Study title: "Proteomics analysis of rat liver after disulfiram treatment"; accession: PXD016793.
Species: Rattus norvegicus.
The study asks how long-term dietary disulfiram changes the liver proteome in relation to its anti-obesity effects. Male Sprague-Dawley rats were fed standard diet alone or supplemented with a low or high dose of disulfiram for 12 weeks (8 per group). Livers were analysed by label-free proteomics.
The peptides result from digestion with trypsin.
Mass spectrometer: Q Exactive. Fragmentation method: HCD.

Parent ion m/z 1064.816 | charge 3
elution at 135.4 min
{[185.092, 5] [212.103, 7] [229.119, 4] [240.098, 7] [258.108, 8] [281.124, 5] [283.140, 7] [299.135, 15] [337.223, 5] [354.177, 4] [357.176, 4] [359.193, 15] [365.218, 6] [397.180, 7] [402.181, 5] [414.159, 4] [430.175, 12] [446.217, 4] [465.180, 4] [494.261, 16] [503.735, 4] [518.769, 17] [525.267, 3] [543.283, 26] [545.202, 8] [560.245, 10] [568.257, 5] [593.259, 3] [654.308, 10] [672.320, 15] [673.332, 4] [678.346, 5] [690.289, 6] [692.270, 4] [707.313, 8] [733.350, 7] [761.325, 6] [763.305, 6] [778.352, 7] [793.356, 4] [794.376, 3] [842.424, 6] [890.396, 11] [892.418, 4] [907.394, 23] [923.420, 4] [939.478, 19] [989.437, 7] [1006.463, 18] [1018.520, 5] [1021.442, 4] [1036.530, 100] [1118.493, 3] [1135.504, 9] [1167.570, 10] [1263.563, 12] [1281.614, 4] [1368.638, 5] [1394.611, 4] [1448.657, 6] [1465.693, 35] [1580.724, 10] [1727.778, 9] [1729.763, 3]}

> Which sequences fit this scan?
NPANYFAEVEQMAFDPSNMPPGIEPSPDK (0.99)

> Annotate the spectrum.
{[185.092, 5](int PS) [212.103, 7](b2) [229.119, 4](int EV) [240.098, 7](int EQ-H2O) [258.108, 8](int EQ) [281.124, 5](int PSN-H2O) [283.140, 7](b3) [299.135, 15](int PSN) [337.223, 5](n/a) [354.177, 4](n/a) [357.176, 4](int VEQ) [359.193, 15](y3) [365.218, 6](int PPGI) [397.180, 7](b4) [402.181, 5](n/a) [414.159, 4](int DPSN) [430.175, 12](int PSNM) [446.217, 4](n/a) [465.180, 4](int MAFD) [494.261, 16](int PPGIE) [503.735, 4](n/a) [518.769, 17](y10 2+) [525.267, 3](y5-H2O) [543.283, 26](n/a) [545.202, 8](n/a) [560.245, 10](b5) [568.257, 5](n/a) [593.259, 3](n/a) [654.308, 10](y6-H2O) [672.320, 15](y6) [673.332, 4](n/a) [678.346, 5](n/a) [690.289, 6](b6-NH3) [692.270, 4](n/a) [707.313, 8](b6) [733.350, 7](y14 2+) [761.325, 6](b7-NH3) [763.305, 6](n/a) [778.352, 7](b7) [793.356, 4](n/a) [794.376, 3](n/a) [842.424, 6](y8) [890.396, 11](n/a) [892.418, 4](n/a) [907.394, 23](b8) [923.420, 4](n/a) [939.478, 19](y9) [989.437, 7](b9-NH3) [1006.463, 18](b9) [1018.520, 5](y10-H2O) [1021.442, 4](n/a) [1036.530, 100](y10) [1118.493, 3](n/a) [1135.504, 9](b10) [1167.570, 10](y11) [1263.563, 12](b11) [1281.614, 4](y12) [1368.638, 5](y13) [1394.611, 4](b12) [1448.657, 6](n/a) [1465.693, 35](y14) [1580.724, 10](y15) [1727.778, 9](y16) [1729.763, 3](n/a)}